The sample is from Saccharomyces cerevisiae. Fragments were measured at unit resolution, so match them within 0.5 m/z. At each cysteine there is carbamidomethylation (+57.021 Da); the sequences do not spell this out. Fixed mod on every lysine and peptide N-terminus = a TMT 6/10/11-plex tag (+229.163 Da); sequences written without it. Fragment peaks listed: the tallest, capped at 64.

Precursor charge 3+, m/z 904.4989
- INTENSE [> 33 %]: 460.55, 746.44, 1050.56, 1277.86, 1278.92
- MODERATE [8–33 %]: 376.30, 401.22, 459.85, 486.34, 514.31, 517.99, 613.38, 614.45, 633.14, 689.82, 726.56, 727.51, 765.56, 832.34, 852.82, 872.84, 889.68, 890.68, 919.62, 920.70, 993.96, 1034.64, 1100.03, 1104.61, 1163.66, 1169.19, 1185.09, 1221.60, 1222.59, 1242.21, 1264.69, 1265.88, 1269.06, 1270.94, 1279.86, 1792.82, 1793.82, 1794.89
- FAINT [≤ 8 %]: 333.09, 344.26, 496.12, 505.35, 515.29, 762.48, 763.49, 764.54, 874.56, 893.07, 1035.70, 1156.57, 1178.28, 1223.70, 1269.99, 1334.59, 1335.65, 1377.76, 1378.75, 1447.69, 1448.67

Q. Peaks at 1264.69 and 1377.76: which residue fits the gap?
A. Between the peaks lies a gap of 113.07, matching leucine or isoleucine (L/I), for which the residue mass is 113.08.

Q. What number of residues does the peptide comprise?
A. Residues: 18.

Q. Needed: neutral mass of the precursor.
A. Neutral mass: 2710.475 Da; formula: (m/z − 1.00728) × 3.

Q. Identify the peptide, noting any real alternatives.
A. NGLVLYCGDIITEDGKEK, near certain, 99%

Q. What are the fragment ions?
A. b1+ (344.26); y1+ (376.30); b2+ (401.22); y4++ (460.55); a3+ (486.34); y2+ (505.35); b3+ (514.31); b3+ isotope (515.29); y5++ (517.99); b4+ (613.38); b4+ isotope (614.45); y7++ (633.14); b5+ (726.56); b5+ isotope (727.51); y9++ (746.44); y11++ (832.34); b6+ (889.68); b6+ isotope (890.68); y4+ (919.62); y4+ isotope (920.70); y13++ (993.96); y5+ (1034.64); y5+ isotope (1035.70); y14++ (1050.56); y15++ (1100.03); y16++ (1156.57); y6+ (1163.66); y17++ (1185.09); b9+ (1221.60); b9+ isotope (1222.59); y7+ (1264.69); y7+ isotope (1265.88); b10+ (1334.59); y8+ (1377.76); y8+ isotope (1378.75); b11+ (1447.69); b11+ isotope (1448.67); b14+ (1792.82); b14+ isotope (1793.82)

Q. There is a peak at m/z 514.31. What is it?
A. What appears at m/z 514.31 is b3+, namely the first 3 residues (NGL), charge 1+.

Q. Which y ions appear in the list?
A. y1, y2, y4, y5, y6, y7, y8, y9, y11, y13, y14, y15, y16 and y17.